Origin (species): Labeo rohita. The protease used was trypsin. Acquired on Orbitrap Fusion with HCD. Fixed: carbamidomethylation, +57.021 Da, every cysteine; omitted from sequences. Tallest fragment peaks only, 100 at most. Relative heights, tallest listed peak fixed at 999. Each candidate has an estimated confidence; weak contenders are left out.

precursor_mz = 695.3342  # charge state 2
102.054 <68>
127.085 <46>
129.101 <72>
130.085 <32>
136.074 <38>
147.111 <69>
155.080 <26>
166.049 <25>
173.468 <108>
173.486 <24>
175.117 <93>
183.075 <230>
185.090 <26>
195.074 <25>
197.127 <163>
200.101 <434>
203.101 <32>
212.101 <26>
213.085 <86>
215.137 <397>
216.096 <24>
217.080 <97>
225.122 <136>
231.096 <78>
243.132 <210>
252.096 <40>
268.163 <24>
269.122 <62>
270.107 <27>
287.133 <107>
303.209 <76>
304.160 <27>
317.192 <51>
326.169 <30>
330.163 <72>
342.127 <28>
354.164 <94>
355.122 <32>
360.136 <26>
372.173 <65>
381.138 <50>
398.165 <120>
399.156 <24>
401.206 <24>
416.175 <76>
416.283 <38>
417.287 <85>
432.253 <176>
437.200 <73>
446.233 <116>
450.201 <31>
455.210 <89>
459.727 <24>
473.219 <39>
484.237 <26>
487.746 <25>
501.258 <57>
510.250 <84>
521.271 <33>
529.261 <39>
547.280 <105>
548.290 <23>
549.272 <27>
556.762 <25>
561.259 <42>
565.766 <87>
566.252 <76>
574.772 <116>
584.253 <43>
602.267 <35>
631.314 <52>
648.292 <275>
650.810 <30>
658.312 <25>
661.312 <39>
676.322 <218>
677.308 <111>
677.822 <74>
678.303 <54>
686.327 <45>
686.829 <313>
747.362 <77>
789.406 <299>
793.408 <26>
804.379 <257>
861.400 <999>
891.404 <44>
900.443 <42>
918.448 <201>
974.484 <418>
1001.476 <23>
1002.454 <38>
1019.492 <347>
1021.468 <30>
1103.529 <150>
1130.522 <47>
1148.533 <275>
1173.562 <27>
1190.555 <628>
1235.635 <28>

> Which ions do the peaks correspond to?
y1 +R at 175.117, y3 +AA at 317.192, y4 +E at 446.233, y5 +D at 561.259, y6 +S at 648.292, y7 +V at 747.362, y8 +G at 804.379, y9 +G at 861.400, y10 +L at 974.484, y10^2 at 487.746, y11 +E at 1103.529, y12 +S at 1190.555, b2 +AQ at 200.101, b3 +S at 287.133, b4 +E at 416.175, b5 +L at 529.261, y13-H2O^2 at 650.810, b2-NH3 at 183.075, b3-H2O at 269.122, b3-NH3 at 270.107, b4-H2O at 398.165, p-H2O^2 at 686.327, internal EL-CO at 215.137, internal QS at 216.096, internal SE at 217.080, internal EL-H2O at 225.122, internal EL at 243.132, internal SEL at 330.163, Imm-E at 102.054

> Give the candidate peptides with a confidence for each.
AQSELGGVSDEAAR
Probability: 99%

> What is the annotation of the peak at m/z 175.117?
The peak at m/z 175.117 is assigned to y1, which represents the last residue (R), charge 1+.

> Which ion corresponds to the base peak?
Identity of m/z 861.400: y9 - the last 9 residues (GGVSDEAAR), charge 1+.